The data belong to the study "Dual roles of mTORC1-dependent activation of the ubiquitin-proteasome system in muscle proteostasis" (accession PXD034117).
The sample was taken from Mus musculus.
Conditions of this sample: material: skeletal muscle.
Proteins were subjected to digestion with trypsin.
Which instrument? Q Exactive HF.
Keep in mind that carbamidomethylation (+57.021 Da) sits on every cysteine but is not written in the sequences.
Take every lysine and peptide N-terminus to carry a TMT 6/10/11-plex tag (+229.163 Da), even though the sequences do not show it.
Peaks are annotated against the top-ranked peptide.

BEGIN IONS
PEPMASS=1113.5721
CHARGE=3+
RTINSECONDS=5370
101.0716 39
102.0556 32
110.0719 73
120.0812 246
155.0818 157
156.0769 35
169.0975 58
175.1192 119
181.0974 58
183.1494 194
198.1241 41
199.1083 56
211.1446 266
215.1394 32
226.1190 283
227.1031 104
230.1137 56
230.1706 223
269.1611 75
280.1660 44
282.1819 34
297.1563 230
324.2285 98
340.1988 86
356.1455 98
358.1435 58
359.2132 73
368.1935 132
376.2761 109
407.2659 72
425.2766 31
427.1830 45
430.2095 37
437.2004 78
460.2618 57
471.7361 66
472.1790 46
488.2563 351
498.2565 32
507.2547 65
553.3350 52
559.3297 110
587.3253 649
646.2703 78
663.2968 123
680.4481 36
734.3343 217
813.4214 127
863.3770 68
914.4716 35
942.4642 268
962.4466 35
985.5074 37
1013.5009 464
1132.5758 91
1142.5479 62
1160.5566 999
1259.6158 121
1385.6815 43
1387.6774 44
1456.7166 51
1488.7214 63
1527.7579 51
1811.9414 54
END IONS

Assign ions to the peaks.
101.0716 immonium Q, 102.0556 immonium E, 120.0812 immonium F, 155.0818 int. PG, 169.0975 int. AP, 175.1192 y1, 181.0974 int. PT-H2O, 183.1494 int. PL-CO, 199.1083 int. PT, 211.1446 int. PL, 215.1394 int. LT, 226.1190 int. PGA, 227.1031 int. PE, 230.1137 int. TQ, 230.1706 whole tag, 282.1819 int. APL, 297.1563 int. PGAA, 324.2285 int. PLL, 356.1455 int. PEE, 358.1435 int. PEM, 359.2132 b1, 368.1935 int. PGAAA, 425.2766 int. PLLT, 427.1830 int. PEEA, 437.2004 y3, 460.2618 a2, 488.2563 b2, 498.2565 int. PTVEA, 553.3350 int. PLLTQ, 559.3297 a3, 587.3253 b3, 646.2703 y5-NH3, 663.2968 y5, 734.3343 y6, 813.4214 b5, 863.3770 y7, 914.4716 a6, 942.4642 b6, 962.4466 y8, 985.5074 a7, 1013.5009 b7, 1259.6158 y11, 1385.6815 b11, 1387.6774 y12, 1456.7166 b12, 1488.7214 y13, 1527.7579 b13, 1811.9414 y16

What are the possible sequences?
EEVPEEAFPGAAAPLLTQVPTVEAPEMMR (confidence 99%)

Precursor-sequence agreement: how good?
That is an error of +5.0 ppm, since the calculated m/z is 1113.5665.

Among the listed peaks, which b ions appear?
b1, b2, b3, b5, b6, b7, b11, b12 and b13.